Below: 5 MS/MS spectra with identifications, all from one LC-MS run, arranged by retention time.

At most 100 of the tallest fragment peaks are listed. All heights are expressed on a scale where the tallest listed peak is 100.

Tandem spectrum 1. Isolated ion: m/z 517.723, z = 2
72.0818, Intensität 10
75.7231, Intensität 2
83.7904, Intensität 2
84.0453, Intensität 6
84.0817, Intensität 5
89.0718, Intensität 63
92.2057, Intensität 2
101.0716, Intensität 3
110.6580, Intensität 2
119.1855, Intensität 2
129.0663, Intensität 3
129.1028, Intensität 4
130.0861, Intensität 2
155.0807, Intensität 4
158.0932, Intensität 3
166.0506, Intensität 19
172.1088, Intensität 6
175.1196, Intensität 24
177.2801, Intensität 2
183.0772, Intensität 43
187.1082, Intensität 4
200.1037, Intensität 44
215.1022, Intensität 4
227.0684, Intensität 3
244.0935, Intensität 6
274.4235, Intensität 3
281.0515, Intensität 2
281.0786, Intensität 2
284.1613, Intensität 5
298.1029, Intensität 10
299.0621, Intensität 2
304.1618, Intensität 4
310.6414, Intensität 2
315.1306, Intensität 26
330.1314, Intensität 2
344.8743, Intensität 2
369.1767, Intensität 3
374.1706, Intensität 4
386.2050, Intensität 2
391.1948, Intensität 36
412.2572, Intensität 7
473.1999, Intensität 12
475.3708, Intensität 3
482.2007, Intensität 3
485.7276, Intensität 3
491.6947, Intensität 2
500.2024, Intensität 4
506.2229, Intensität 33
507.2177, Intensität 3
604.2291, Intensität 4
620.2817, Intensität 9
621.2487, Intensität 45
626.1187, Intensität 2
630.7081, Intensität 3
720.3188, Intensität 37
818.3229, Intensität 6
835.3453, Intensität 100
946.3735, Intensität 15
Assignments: 72.0818 -> V immonium; 84.0453 -> E-H2O immonium; 101.0716 -> Q immonium; 158.0932 -> y1-NH3; 172.1088 -> a2; 175.1196 -> y1; 183.0772 -> b2-NH3; 187.1082 -> internal DV-CO; 200.1037 -> b2; 215.1022 -> internal DV; 244.0935 -> internal QD; 298.1029 -> b3-NH3; 304.1618 -> y2; 315.1306 -> b3; 330.1314 -> internal DVD; 374.1706 -> y3-NH3; 391.1948 -> y3; 473.1999 -> y8-H2O 2+; 482.2007 -> y8 2+; 506.2229 -> y4; 621.2487 -> y5; 720.3188 -> y6; 818.3229 -> y7-NH3; 835.3453 -> y7; 946.3735 -> y8-NH3
Candidate sequences:
* AQDVDDSER 0.99
Residues whose order the peaks leave open: none

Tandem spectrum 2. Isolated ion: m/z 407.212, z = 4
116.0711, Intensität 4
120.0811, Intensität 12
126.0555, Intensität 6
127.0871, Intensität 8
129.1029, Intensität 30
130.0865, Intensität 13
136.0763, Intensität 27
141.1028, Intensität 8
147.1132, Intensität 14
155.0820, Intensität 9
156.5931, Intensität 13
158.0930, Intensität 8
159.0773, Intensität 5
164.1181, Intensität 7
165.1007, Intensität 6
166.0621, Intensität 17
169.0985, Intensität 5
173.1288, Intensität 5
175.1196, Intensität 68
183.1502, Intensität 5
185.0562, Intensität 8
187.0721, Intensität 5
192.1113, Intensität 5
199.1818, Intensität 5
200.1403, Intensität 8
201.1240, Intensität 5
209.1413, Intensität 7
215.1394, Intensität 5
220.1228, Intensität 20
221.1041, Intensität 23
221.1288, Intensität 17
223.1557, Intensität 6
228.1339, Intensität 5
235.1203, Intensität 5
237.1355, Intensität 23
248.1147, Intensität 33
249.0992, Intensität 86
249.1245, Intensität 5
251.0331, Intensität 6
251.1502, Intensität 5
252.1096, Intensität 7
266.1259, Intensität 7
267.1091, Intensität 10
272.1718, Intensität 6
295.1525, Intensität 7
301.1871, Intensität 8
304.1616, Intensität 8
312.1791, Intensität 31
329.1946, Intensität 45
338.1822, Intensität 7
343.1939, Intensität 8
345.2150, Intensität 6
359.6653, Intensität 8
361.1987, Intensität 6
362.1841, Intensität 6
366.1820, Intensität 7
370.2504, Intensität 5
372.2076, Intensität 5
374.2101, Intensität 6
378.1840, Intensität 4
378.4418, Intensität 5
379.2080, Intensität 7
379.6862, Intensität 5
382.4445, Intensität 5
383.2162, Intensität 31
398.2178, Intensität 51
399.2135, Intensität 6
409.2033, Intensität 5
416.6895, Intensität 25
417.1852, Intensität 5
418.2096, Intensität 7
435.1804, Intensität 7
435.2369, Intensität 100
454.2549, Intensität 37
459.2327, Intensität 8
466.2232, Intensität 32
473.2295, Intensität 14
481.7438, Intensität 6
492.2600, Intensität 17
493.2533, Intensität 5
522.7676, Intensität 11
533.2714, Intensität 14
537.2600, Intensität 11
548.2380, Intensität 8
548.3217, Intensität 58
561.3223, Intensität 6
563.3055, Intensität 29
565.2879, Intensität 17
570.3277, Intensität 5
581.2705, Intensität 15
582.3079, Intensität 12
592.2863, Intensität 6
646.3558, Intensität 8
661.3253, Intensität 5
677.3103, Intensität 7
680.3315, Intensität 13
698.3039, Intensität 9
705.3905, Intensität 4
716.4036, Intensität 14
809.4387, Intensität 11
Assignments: 156.5931 -> y2 2+; 158.0930 -> y1-NH3; 175.1196 -> y1; 192.1113 -> y3 2+; 209.1413 -> a2; 237.1355 -> b2; 295.1525 -> y2-NH3; 312.1791 -> y2; 338.1822 -> a3; 366.1820 -> b3; 382.4445 -> y13 4+; 383.2162 -> y3; 409.2033 -> b7 2+; 454.2549 -> y4; 466.2232 -> b8 2+; 493.2533 -> internal HNLQ; 522.7676 -> b9 2+; 565.2879 -> y5-NH3; 582.3079 -> y5; 680.3315 -> b6; 809.4387 -> y7
Candidate sequences:
* VHESNLHNLQAAHR 0.99
Residues whose order the peaks leave open: S4-L6

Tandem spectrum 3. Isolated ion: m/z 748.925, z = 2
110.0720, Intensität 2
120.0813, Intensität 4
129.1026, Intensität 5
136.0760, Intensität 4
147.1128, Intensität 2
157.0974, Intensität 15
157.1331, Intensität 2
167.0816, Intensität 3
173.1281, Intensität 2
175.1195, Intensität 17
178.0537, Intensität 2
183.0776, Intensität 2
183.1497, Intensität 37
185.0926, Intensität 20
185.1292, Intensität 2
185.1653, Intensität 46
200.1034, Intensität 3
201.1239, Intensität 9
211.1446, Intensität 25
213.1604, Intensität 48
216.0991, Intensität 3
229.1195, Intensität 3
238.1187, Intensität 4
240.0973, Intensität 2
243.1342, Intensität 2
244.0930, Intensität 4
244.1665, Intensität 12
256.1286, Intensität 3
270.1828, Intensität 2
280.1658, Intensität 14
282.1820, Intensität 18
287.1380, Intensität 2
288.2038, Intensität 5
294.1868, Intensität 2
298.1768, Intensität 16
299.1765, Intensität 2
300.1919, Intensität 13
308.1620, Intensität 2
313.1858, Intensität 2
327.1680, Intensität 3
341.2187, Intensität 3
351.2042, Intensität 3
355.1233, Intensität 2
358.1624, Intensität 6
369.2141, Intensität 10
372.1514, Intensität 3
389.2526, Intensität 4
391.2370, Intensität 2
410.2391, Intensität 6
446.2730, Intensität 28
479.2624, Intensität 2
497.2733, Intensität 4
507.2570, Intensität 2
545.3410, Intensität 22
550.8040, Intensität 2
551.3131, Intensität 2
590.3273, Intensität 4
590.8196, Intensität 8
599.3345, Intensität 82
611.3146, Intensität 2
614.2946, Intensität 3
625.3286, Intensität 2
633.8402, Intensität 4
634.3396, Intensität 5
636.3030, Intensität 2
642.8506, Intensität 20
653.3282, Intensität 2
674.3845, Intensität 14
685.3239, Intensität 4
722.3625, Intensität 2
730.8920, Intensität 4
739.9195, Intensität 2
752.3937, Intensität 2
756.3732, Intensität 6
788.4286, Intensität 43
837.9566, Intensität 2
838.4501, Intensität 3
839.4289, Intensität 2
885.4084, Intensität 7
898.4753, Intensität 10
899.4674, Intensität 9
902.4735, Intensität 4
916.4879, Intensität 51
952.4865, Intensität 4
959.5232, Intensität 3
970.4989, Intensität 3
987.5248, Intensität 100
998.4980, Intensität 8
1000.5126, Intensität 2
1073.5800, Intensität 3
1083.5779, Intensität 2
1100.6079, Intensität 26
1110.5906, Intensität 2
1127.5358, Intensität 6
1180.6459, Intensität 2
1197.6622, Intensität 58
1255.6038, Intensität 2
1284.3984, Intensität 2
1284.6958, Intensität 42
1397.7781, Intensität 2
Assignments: 129.1026 -> internal VG-CO; 157.0974 -> internal VG; 157.1331 -> internal LA-CO; 167.0816 -> internal SP-H2O; 173.1281 -> internal LS-CO; 175.1195 -> y1; 183.1497 -> internal PL-CO; 185.0926 -> internal SP; 185.1292 -> internal LA; 185.1653 -> a2; 200.1034 -> internal AQ; 201.1239 -> internal LS; 211.1446 -> internal PL; 213.1604 -> b2; 216.0991 -> internal NE-CO; 229.1195 -> internal EV; 244.0930 -> internal NE; 280.1658 -> internal LSP-H2O; 282.1820 -> b3-H2O; 288.2038 -> y2; 298.1768 -> internal LSP; 300.1919 -> b3; 313.1858 -> internal LAQ; 369.2141 -> internal SPLA; 372.1514 -> internal QNE; 389.2526 -> y3; 410.2391 -> internal PLAQ; 446.2730 -> y4; 545.3410 -> y5; 550.8040 -> y10 2+; 590.3273 -> y11-H2O 2+; 590.8196 -> y11-NH3 2+; 599.3345 -> y11 2+; 633.8402 -> y12-H2O 2+; 634.3396 -> y12-NH3 2+; 642.8506 -> y12 2+; 653.3282 -> internal PLAQNE; 674.3845 -> y6; 739.9195 -> prec-H2O 2+; 788.4286 -> y7; 898.4753 -> y8-H2O; 899.4674 -> y8-NH3; 916.4879 -> y8; 970.4989 -> y9-NH3; 987.5248 -> y9; 1083.5779 -> y10-NH3; 1100.6079 -> y10; 1180.6459 -> y11-NH3; 1197.6622 -> y11; 1284.6958 -> y12; 1397.7781 -> y13
Candidate sequences:
* VLSPLAQNEVGTIR 0.99
Residues whose order the peaks leave open: none

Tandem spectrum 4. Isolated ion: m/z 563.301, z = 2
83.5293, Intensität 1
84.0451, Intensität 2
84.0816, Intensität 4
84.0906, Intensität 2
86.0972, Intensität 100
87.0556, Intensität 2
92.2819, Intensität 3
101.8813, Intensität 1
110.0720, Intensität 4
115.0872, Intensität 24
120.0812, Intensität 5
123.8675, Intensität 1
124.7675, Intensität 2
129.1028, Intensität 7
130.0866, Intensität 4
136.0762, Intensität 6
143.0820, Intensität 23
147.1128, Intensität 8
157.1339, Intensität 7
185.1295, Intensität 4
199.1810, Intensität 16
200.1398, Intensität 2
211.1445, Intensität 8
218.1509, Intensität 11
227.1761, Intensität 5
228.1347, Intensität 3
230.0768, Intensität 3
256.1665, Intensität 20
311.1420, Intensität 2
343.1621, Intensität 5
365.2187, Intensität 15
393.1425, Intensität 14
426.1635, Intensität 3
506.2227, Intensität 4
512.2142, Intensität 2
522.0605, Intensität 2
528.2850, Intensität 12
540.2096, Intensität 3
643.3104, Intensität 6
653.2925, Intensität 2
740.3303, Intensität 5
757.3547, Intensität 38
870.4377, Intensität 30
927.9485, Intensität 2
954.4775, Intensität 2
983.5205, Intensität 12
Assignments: 84.0816 -> K-NH3 immonium; 86.0972 -> L/I immonium; 87.0556 -> N immonium; 115.0872 -> a2; 120.0812 -> F immonium; 129.1028 -> y1-H2O; 130.0866 -> y1-NH3; 136.0762 -> Y immonium; 143.0820 -> b2; 147.1128 -> y1; 157.1339 -> internal AL-CO; 185.1295 -> internal AL; 199.1810 -> internal LL-CO; 200.1398 -> y2-H2O; 218.1509 -> y2; 227.1761 -> internal LL; 228.1347 -> internal LN; 230.0768 -> internal ND; 256.1665 -> b3; 311.1420 -> internal YF; 343.1621 -> internal LND; 365.2187 -> y3; 393.1425 -> internal NDY; 506.2227 -> internal LNDY; 528.2850 -> y4; 540.2096 -> internal NDYF; 643.3104 -> y5; 740.3303 -> y6-NH3; 757.3547 -> y6; 870.4377 -> y7; 983.5205 -> y8
Candidate sequences:
* AALLNDYFAK 0.99
Residues whose order the peaks leave open: none

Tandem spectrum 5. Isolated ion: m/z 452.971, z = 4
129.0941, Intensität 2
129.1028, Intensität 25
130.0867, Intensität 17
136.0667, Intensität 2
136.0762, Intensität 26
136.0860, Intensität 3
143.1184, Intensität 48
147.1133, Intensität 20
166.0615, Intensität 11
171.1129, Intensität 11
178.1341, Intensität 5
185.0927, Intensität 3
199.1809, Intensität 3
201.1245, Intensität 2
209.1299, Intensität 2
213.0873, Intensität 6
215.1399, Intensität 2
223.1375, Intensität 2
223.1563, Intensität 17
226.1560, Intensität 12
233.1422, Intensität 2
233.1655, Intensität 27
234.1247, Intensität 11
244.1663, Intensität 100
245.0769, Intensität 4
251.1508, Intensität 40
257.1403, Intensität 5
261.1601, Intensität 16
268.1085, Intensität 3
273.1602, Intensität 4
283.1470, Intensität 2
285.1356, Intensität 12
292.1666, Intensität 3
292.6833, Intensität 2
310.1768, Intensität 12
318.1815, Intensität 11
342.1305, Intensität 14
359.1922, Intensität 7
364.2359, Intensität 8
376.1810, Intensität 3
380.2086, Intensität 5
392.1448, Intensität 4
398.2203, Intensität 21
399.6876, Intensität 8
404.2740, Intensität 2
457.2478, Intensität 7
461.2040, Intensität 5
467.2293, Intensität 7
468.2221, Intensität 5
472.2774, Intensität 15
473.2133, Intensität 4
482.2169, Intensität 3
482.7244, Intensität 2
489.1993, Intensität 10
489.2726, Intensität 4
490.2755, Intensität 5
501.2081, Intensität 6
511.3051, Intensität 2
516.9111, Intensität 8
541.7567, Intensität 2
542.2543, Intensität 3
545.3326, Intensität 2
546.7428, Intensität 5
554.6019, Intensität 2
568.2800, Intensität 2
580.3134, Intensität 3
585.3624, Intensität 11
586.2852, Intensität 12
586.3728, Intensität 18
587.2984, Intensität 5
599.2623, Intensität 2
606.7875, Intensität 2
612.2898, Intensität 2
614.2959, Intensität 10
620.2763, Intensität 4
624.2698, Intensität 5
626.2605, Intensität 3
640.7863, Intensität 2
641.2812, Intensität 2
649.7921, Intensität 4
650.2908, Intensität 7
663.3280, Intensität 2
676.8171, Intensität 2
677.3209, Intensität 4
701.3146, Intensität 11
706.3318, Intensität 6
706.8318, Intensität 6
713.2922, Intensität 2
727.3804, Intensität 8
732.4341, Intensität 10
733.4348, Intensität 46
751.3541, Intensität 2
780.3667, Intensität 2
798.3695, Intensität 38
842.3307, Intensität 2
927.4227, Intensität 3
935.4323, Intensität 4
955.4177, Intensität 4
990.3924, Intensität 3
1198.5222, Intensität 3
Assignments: 129.1028 -> y1-H2O; 130.0867 -> y1-NH3; 136.0762 -> Y immonium; 147.1133 -> y1; 233.1655 -> a2; 261.1601 -> b2; 285.1356 -> y4-NH3 2+; 292.1666 -> y2-H2O; 310.1768 -> y2; 342.1305 -> internal PDE; 364.2359 -> internal LHI; 380.2086 -> b3-H2O; 392.1448 -> internal DEF; 398.2203 -> b3; 399.6876 -> y6 2+; 457.2478 -> y3; 467.2293 -> internal HITD; 468.2221 -> y7 2+; 489.1993 -> internal PDEF; 501.2081 -> internal TDFH; 511.3051 -> b4; 516.9111 -> y12 3+; 541.7567 -> y8 2+; 542.2543 -> y8 2+ isotope; 554.6019 -> y13 3+; 568.2800 -> y4-H2O; 586.2852 -> y4; 599.2623 -> y9 2+; 612.2898 -> b10 2+; 640.7863 -> y10-H2O 2+; 641.2812 -> y10-NH3 2+; 649.7921 -> y10 2+; 650.2908 -> y10 2+ isotope; 676.8171 -> b11 2+; 701.3146 -> y5; 706.3318 -> y11 2+; 706.8318 -> y11 2+ isotope; 727.3804 -> b6; 780.3667 -> y6-H2O; 798.3695 -> y6; 935.4323 -> y7
Candidate sequences:
* FLHITDFHPDEFYK 0.99
Residues whose order the peaks leave open: none

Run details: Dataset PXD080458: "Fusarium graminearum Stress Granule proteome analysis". Sample origin: Fusarium graminearum. The study characterises heat shock-induced stress granule-like structures in the wheat pathogen Fusarium graminearum, using purification followed by RNA-seq and proteomics. Proteins in the stress granule-enriched fraction were compared with whole-cell lysate under heat shock to find putative stress granule components, such as the mRNA export factor FgYra1. The sample: extract: stress granule-enriched fraction. The protease here was trypsin. Spectrometer: Q Exactive.